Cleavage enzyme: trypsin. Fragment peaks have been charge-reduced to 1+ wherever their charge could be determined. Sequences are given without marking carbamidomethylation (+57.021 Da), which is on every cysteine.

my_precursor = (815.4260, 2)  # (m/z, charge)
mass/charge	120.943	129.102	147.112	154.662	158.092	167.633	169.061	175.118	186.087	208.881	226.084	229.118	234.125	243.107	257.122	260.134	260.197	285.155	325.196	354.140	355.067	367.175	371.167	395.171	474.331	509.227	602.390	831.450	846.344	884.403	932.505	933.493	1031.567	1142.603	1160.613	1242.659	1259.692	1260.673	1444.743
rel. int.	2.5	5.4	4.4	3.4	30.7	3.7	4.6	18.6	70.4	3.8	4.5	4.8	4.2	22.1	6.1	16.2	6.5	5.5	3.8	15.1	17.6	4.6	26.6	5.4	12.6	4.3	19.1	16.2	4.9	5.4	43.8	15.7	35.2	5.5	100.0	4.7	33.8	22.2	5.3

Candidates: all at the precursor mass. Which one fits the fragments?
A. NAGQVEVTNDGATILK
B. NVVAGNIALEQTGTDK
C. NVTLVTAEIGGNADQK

It is A, NAGQVEVTNDGATILK. The counts of b and y ions that match are 13 for A, 1 for B and 1 for C.

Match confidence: 0.99
Explained peaks: 129.102 is y1-H2O, 147.112 is y1, 158.092 is a2, 169.061 is b2-NH3, 186.087 is b2, 226.084 is b3-NH3, 229.118 is int(VE), 243.107 is b3, 257.122 is int(AGQ), 260.197 is y2, 285.155 is int(GQV), 354.140 is b4-NH3, 371.167 is b4, 474.331 is y4, 602.390 is y6, 831.450 is y8, 932.505 is y9, 1031.567 is y10, 1142.603 is y11-H2O, 1160.613 is y11, 1242.659 is y12-NH3, 1259.692 is y12, 1444.743 is y14